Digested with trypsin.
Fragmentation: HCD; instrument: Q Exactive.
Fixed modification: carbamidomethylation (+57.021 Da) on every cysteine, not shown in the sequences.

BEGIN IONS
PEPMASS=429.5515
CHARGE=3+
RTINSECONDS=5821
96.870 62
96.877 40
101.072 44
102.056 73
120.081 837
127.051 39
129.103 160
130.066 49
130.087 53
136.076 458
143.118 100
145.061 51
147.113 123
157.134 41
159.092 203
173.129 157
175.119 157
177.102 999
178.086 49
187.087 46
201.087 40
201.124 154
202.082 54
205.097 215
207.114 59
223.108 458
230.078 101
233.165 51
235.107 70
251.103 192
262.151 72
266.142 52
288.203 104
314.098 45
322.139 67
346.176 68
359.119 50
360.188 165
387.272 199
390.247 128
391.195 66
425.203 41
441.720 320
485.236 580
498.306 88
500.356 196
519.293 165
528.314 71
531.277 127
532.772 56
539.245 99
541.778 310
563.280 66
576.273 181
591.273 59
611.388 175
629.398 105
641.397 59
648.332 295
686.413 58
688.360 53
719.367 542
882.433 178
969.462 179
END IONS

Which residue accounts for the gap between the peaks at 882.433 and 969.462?
The step is 87.029; serine (S) has residue mass 87.032 and matches it.

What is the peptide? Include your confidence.
GFISYAEESRK
Confidence: very high

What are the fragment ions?
147.113 y(1)
390.247 y(3)
519.293 y(4)
648.332 y(5)
719.367 y(6)
360.188 y(6)^2+
882.433 y(7)
441.720 y(7)^2+
969.462 y(8)
485.236 y(8)^2+
541.778 y(9)^2+
205.097 b(2)
129.103 y(1)-H2O
130.087 y(1)-NH3
532.772 y(9)-H2O^2+
187.087 b(2)-H2O
177.102 a(2)
173.129 IS-CO internal
201.087 AE internal
201.124 IS internal
207.114 YA-CO internal
223.108 SY-CO internal
235.107 YA internal
251.103 SY internal
322.139 SYA internal
102.056 Imm-E
120.081 Imm-F
136.076 Imm-Y